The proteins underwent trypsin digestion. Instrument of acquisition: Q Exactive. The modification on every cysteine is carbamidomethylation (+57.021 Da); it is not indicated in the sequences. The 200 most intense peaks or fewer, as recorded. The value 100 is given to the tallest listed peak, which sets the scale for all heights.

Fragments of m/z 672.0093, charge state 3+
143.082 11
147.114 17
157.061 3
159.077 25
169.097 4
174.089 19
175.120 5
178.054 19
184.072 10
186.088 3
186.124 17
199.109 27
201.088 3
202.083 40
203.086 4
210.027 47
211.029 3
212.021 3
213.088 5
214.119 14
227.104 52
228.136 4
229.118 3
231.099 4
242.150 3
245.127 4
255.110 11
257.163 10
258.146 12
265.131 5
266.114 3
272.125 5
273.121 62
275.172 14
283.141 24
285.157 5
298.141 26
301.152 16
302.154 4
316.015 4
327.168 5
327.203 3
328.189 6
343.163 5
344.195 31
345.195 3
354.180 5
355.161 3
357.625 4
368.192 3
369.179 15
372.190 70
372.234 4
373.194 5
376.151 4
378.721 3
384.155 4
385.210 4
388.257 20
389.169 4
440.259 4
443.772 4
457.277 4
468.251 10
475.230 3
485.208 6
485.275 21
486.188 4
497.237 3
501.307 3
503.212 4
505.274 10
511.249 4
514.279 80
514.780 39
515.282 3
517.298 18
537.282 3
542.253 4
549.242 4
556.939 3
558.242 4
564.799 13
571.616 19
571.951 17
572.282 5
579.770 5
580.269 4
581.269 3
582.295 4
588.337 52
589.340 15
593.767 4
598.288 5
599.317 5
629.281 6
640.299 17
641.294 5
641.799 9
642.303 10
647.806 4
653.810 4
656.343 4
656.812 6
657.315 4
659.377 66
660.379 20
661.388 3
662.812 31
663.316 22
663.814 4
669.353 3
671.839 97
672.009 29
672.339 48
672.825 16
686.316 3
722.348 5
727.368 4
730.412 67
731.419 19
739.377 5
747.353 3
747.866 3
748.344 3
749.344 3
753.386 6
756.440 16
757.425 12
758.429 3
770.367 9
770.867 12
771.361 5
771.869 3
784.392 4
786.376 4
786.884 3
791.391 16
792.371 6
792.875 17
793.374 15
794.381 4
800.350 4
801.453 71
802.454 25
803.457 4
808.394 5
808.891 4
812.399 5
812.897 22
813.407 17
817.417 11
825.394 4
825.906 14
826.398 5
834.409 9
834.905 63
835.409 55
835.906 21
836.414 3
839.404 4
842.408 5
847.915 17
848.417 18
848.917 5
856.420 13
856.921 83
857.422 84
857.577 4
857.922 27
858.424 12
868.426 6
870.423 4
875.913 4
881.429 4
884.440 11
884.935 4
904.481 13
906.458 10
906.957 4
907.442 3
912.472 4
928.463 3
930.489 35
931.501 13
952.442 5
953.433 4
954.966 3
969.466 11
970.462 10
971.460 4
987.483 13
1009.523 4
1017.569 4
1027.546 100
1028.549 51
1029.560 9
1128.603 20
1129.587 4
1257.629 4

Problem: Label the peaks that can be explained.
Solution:
- y1 +K, 147.114
- y2 +Q, 275.172
- y3 +L, 388.257
- y4 +E, 517.298
- y5 +A, 588.337
- y6 +A, 659.377
- y7 +A, 730.412
- y8 +A, 801.453
- y9 +E, 930.489
- y10 +P, 1027.546
- y10^2+, 514.279
- y11 +T, 1128.603
- y11^2+, 564.799
- y12 +E, 1257.629
- b2 +SA, 159.077
- b3 +N, 273.121
- b4 +V, 372.190
- b5 +I, 485.275
- b6 +N, 599.317
- b7 +G, 656.343
- b10 +TET, 987.483
- y2-18, 257.163
- y2-17, 258.146
- y10-18^2+, 505.274
- b3-18, 255.110
- b4-18, 354.180
- b4-17, 355.161
- b5-17, 468.251
- b6-17, 582.295
- b8-18, 739.377
- b9-18, 868.426
- b10-18, 969.466
- a3, 245.127
- a4, 344.195
- a5, 457.277
- precursor^3+, 672.009
- AA internal, 143.082
- AN internal, 186.088
- NV-28 internal, 186.124
- TP internal, 199.109
- EA internal, 201.088
- TE-18 internal, 213.088
- NV internal, 214.119
- PE internal, 227.104
- IN internal, 228.136
- TE internal, 231.099
- LQ internal, 242.150
- EAA internal, 272.125
- ANV internal, 285.157
- PEA internal, 298.141
- NVI internal, 327.203
- EAAA internal, 343.163
- PEAA internal, 369.179
- AAEL internal, 385.210
- GTET internal, 389.169
- a4 13C, 345.195
- b4 13C, 373.194
- y10^2+ 13C, 514.780
- y10^2+ 13C2, 515.282
- y5 13C, 589.340
- y6 13C, 660.379
- y6 13C2, 661.388
- precursor^3+ 13C, 672.339
- y7 13C, 731.419
- y8 13C, 802.454
- y8 13C2, 803.457
- b10-18 13C, 970.462
- b10-18 13C2, 971.460
- y10 13C, 1028.549
- y10 13C2, 1029.560

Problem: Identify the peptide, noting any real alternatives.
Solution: SANVINGTETPEAAAAELQK
Match confidence: very strong

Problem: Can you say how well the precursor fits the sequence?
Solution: Against the calculated m/z of 672.0078, the error is +2.3 ppm.

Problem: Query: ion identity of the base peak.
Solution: m/z 1027.546 represents y10, namely the last 10 residues (PEAAAAELQK), charge 1+.

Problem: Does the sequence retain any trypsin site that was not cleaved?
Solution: No missed sites.

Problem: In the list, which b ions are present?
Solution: b2, b3, b4, b5, b6, b7 and b10.